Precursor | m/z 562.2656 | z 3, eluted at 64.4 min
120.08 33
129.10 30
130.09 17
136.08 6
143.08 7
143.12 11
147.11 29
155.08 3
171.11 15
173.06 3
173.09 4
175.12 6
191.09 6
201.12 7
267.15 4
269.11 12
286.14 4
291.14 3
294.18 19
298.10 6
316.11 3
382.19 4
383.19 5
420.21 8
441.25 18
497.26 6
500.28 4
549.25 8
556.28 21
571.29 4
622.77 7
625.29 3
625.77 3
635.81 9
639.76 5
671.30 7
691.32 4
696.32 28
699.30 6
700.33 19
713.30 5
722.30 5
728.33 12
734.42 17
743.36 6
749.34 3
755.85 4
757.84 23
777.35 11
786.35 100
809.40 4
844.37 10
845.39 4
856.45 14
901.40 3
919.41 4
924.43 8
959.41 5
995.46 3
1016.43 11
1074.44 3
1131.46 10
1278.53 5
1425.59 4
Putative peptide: LGDEEREKGN[Deamidated]DFFK
Estimated probability: 50%
Not ruled out: IGDEEREKGN[Deamidated]DFFK (confidence 50%)
Precursor neutral mass: 1683.775 Da
Peak identities under the best match: imm. F at 120.08, y1-H2O at 129.10, y1-NH3 at 130.09, a2 at 143.12, y1 at 147.11, b2 at 171.11, int GD at 173.06, b3 at 286.14, y2 at 294.18, y3 at 441.25, y4 at 556.28, y9^2 at 571.29, b11^2 at 622.77, y10^2 at 635.81, y5 at 671.30, y11-H2O^2 at 691.32, b6 at 700.33, y6 at 728.33, y12-NH3^2 at 749.34, y12^2 at 757.84, y13-H2O^2 at 777.35, y13^2 at 786.35

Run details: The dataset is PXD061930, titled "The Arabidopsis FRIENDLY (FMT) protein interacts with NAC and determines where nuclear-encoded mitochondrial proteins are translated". Derived from Arabidopsis thaliana. The sample: material: seedlings; time: 8 days growth, 6 h biotin labelling; medium: liquid medium; extract: streptavidin-purified biotinylated proteins, on-bead trypsin digest. Digestion protease: trypsin. The peptides were measured on Q Exactive Plus.